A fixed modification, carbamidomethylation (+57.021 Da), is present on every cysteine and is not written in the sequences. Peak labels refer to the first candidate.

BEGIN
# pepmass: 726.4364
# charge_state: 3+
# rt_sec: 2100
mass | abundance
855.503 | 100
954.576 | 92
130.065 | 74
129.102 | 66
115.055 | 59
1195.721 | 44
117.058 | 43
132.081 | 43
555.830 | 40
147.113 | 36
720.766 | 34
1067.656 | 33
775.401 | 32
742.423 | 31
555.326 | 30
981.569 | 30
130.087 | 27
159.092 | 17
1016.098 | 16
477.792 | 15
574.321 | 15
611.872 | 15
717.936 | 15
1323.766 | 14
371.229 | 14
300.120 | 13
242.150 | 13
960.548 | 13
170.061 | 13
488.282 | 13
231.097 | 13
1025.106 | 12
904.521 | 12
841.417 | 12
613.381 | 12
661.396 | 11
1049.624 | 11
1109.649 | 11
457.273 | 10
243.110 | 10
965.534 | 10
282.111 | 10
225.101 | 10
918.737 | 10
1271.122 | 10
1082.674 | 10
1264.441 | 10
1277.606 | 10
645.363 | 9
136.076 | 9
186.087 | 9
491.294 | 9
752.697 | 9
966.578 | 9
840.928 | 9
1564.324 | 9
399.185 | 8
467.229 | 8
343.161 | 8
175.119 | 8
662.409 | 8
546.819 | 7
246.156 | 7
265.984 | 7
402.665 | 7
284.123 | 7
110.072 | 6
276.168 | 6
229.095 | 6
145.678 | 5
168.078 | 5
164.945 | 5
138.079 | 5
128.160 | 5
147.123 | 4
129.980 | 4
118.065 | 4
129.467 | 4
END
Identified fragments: 147.11 is y1 | 457.27 is y4 | 613.38 is y5 | 742.42 is y6 | 855.50 is y7 | 954.58 is y8 | 477.79 is y8(2+) | 1067.66 is y9 | 1195.72 is y11 | 1323.77 is y12 | 960.55 is y17(2+) | 129.10 is b2(2+) | 981.57 is b8 | 491.29 is b8(2+) | 1109.65 is b10 | 555.33 is b10(2+) | 611.87 is b11(2+) | 661.40 is b12(2+) | 717.94 is b13(2+) | 130.09 is y1-NH3 | 1016.10 is y18-NH3(2+) | 546.82 is b10-NH3(2+) | 186.09 is QG internal | 242.15 is LQ internal | 243.11 is QN internal | 555.83 is b10(2+) iso1
Call: KKLQNQLQGAIVIERPNVK with an M+1 precursor (high)
PTMs: none | Elemental formula: C96H170N30O27 | Calculated mass: 2175.2852 Da | Intensity explained: 51% | Order taken from the database: L3-L7, G9-A10, P16-V18

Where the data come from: Sample from Homo sapiens. The proteins had been digested by trypsin. Fragmented using HCD.